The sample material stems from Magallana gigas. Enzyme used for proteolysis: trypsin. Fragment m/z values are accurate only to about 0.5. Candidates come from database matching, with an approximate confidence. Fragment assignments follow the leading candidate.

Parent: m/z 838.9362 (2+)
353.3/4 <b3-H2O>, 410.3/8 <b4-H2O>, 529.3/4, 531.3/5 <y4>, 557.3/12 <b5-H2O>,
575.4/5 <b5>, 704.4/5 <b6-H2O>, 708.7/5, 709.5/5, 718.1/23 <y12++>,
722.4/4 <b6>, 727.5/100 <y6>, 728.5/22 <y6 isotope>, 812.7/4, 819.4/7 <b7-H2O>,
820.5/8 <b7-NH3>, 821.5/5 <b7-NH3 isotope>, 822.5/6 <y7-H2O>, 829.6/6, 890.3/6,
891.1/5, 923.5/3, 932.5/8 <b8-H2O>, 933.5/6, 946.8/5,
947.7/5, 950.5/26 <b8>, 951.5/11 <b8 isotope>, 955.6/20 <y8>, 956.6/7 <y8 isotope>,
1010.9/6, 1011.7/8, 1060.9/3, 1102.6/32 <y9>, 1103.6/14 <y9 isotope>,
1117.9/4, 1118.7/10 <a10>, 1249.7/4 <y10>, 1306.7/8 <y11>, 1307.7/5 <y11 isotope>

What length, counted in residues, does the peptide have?
Peptide length = 14 residues.

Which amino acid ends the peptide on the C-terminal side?
Arginine, symbol R.

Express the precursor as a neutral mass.
The expression (m/z − 1.00728) × 2 evaluates to 1675.858 Da.

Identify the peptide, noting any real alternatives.
EIQGFFDIPVENLR (confidence 0.99)

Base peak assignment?
At m/z 727.5: y6, corresponding to the last 6 residues (PVENLR), charge 1+.